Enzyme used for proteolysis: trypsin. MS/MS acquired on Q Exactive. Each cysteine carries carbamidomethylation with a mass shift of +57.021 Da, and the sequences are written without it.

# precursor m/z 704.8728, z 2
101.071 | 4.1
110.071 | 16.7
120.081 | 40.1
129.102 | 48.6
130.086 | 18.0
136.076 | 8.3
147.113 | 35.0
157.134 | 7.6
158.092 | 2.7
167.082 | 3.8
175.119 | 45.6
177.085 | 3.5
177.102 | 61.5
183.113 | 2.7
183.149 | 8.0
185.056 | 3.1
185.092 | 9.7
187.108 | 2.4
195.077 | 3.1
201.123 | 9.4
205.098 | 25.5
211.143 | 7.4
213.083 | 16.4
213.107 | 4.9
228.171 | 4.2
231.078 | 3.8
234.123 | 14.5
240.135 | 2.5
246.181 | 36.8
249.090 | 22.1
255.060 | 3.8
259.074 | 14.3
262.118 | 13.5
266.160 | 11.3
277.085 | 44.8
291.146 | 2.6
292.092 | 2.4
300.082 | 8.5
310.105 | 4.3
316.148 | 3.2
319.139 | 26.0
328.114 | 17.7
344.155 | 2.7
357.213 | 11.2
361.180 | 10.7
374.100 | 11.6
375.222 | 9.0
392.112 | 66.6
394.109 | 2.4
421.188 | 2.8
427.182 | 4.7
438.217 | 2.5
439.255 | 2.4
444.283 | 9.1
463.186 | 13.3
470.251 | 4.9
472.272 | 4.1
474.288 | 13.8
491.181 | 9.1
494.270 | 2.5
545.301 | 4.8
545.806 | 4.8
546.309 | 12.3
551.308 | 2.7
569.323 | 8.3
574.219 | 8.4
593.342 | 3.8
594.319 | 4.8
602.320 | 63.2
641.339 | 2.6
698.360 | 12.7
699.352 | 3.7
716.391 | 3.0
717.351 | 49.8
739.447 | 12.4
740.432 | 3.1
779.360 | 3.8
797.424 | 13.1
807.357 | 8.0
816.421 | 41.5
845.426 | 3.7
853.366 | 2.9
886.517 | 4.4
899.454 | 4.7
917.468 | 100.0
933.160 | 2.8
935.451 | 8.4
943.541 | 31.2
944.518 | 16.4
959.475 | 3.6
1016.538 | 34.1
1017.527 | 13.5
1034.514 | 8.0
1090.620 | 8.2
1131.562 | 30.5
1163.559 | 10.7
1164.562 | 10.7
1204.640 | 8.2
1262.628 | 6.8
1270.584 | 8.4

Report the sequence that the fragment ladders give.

Precursor m/z 704.8728 at 2+ works out to 1407.731 Da neutral mass.

y ladder (C-terminus first), start = water + proton (19.018):
y1 147.113: +128.095 = K
y2 246.181: +99.068 = V
y3 375.222: +129.041 = E
y4 474.288: +99.066 = V
y6 739.447: +265.159 = maybe H + K; order not shown
y7 886.517: +147.070 = F
y8 943.541: +57.024 = G
y9 1090.620: +147.079 = F
What remains between the final y ion and the whole peptide (MH+)? 318.12 = residues left unassigned

The b ladder begins at 1.007 (a proton) and is read from the N-terminus:
b2 205.098: +204.091 = maybe F + G; order not shown
b3 319.139: +114.041 = N
b? 807.357: +488.218 = residues left unassigned
b? 935.451: +128.094 = K
b? 1034.514: +99.063 = V
b? 1163.559: +129.045 = E
b? 1262.628: +99.069 = V
Last b ion to whole peptide (MH+, less water): 128.10 = K

Between the cleavages of b 807.357 and y 739.447, by the precursor mass: 137.06 = H

So far the sequence reads <gap 204.091>NFGFHKVEVK, with masses in place of the unread parts.

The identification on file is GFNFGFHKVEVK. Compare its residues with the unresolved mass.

The gap of 204.091 is GF, calculated 204.090.
Total: 1407.730 Da calculated, 1407.731 Da from the precursor.

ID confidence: 0.99
Fragment matches: 110.071 = H immonium, 120.081 = F immonium, 129.102 = y1-H2O, 130.086 = y1-NH3, 147.113 = y1, 177.102 = a2, 205.098 = b2, 228.171 = y2-H2O, 246.181 = y2, 291.146 = a3, 319.139 = b3, 357.213 = y3-H2O, 375.222 = y3, 470.251 = int. GFHK, 472.272 = y8^2, 474.288 = y4, 494.270 = int. HKVE, 545.806 = y9^2, 594.319 = y10-NH3^2, 739.447 = y6, 779.360 = a7, 807.357 = b7, 886.517 = y7, 935.451 = b8, 943.541 = y8, 1034.514 = b9, 1090.620 = y9, 1163.559 = b10, 1164.562 = b10+i, 1204.640 = y10, 1262.628 = b11
Probable second peptide in the scan: M[+15.9949]EDVTVDGALADR (2+), giving 175.119 = y1, 277.085 = b2, 361.180 = y3, 392.112 = b3, 491.181 = b4, 545.301 = y5, 717.351 = y7, 816.421 = y8, 917.468 = y9, 1016.538 = y10, 1131.562 = y11